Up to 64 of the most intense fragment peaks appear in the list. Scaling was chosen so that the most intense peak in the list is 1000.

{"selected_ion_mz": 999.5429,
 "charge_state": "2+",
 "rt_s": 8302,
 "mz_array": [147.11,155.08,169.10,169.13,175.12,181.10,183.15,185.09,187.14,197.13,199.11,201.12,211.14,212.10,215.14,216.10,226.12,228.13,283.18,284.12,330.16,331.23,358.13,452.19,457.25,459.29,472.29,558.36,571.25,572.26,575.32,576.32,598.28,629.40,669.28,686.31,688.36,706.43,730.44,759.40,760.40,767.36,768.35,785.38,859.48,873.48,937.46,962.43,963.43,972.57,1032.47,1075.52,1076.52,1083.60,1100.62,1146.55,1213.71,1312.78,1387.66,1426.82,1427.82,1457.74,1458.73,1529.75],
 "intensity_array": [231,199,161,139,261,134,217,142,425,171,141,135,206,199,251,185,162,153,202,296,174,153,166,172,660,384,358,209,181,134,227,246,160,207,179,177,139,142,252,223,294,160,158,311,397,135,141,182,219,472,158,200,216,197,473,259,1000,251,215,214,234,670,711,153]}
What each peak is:
| m/z | ion |
|---|---|
| 147.11 | y1 +K |
| 331.23 | y3 +AI |
| 459.29 | y5 +GA |
| 558.36 | y6 +V |
| 629.40 | y7 +A |
| 730.44 | y8 +T |
| 859.48 | y9 +E |
| 972.57 | y10 +L |
| 1100.62 | y11 +Q |
| 1213.71 | y12 +I |
| 1312.78 | y13 +V |
| 1426.82 | y14 +N |
| 215.14 | b2 +TL |
| 330.16 | b3 +D |
| 572.26 | b6 +GGQ |
| 686.31 | b7 +N |
| 785.38 | b8 +V |
| 1083.60 | y11-NH3 |
| 197.13 | b2-H2O |
| 669.28 | b7-NH3 |
| 767.36 | b8-H2O |
| 768.35 | b8-NH3 |
| 187.14 | a2 |
| 228.13 | int. AVG |
| 358.13 | int. DGGQ |
| 1427.82 | y14 M+1 |
Shortlist:
1. TLDGGQNVIQLETAVGAAIK, 99%
Modifications: none
Monoisotopic mass: 1997.0793 Da
Explained intensity: 45%
Bonds covered: 14 of 19
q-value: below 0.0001
Protein: UTP--glucose-1-phosphate uridylyltransferase (UGP2, A0A671TYX6)
Organism: Sparus aurata
Measured neutral mass: 1997.071 Da
Order taken from the database: T1-L2, G4-Q6, G16-A17, A18-I19

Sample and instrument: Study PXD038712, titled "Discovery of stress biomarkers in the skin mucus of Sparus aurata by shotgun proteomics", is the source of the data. Material from Sparus aurata was analysed. Sample details: material: skin mucus; treatment: hypoxia. Protease for the digest: trypsin. Measured on Q Exactive.